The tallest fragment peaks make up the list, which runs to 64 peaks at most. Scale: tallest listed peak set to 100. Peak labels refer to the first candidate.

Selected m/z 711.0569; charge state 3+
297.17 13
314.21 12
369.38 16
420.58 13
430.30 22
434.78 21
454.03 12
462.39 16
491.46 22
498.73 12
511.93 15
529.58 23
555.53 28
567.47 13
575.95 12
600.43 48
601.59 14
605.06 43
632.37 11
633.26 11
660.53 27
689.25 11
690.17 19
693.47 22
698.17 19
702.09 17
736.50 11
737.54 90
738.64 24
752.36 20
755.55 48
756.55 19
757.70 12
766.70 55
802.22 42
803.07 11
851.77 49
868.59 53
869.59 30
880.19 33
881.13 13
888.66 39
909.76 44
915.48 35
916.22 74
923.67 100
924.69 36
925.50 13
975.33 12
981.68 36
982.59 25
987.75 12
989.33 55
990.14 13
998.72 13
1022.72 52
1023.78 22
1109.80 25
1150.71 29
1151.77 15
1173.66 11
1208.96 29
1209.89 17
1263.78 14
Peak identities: 369.38 -> y7(2+) or b6-H2O(2+) | 430.30 -> y4 | 434.78 -> b7(2+) | 462.39 -> y8(2+) | 491.46 -> b8(2+) | 511.93 -> y9(2+) | 529.58 -> y5 | 555.53 -> b9(2+) | 575.95 -> y10(2+) | 600.43 -> y6 | 601.59 -> y6 isotope | 605.06 -> b10(2+) | 632.37 -> y11(2+) | 689.25 -> y12(2+) or b11-H2O(2+) | 698.17 -> b11(2+) | 737.54 -> y7 | 738.64 -> y7 isotope | 755.55 -> b6 | 756.55 -> b6 isotope | 766.70 -> b12(2+) | 802.22 -> b13(2+) | 851.77 -> b14(2+) | 868.59 -> b7 | 869.59 -> b7 isotope | 880.19 -> b15(2+) | 909.76 -> y16(2+) | 915.48 -> b16(2+) | 923.67 -> y8 | 924.69 -> y8 isotope | 981.68 -> b8 | 982.59 -> b8 isotope | 989.33 -> b17(2+) | 1022.72 -> y9 | 1023.78 -> y9 isotope | 1109.80 -> b9 | 1150.71 -> y10 | 1151.77 -> y10 isotope | 1263.78 -> y11
Proposed sequence: FR(+10)PSQEIIQVWHAVGAFK(+8), confident
PTMs: a heavy SILAC label on R2 and a heavy SILAC label on K18
Monoisotopic mass: 2130.1493 Da
Backbone bonds with an ion: 13 of 17
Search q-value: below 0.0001
Protein: CDP-glycerol glycerophosphotransferase family protein (NWMN_0187, A0A0H3KA93)
Location: 291-308
Organism: Staphylococcus aureus
Measured neutral mass: 2130.149 Da

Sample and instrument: Sample source (organism): Staphylococcus aureus subsp. aureus str. Newman. Digestion enzyme: trypsin. Method used for fragmentation: CID. Fragments were measured at unit resolution, so match them within 0.5 m/z.